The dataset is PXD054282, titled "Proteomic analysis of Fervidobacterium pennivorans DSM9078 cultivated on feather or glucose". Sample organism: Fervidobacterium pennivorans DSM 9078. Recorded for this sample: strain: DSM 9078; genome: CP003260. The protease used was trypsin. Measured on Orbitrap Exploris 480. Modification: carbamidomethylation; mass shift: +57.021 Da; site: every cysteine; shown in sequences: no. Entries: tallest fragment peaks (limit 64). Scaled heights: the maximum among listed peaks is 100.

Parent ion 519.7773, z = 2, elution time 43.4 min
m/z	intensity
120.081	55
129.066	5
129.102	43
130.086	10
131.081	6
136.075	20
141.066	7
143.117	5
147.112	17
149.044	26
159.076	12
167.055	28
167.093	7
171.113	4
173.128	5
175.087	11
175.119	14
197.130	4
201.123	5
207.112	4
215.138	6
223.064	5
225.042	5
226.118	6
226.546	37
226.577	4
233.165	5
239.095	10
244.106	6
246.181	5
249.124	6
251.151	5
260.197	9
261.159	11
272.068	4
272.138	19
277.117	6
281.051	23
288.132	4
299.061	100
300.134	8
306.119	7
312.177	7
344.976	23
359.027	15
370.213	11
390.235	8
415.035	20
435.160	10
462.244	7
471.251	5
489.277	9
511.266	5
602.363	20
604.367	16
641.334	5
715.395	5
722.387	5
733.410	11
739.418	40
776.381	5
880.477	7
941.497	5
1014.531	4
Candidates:
1) GTFETIGSVK (0.99)
Calculated monoisotopic mass: 1037.5393 Da
Mass error: +0.7 ppm
Share of listed intensity explained: 26%
Backbone bonds with an ion: 6 of 9
Observed mass: 1037.540 Da
Order not shown by the fragments: G1-T2, T5-I6, G7-S8
Assignments:
ion	m/z
imm(F)	120.081
y1-H2O	129.102
y1-NH3	130.086
a2	131.081
b2-H2O	141.066
y1	147.112
b2	159.076
y2	246.181
b3-H2O	288.132
y4	390.235
prec-NH3++	511.266
y6	604.367
y7-H2O	715.395
y7	733.410
y8	880.477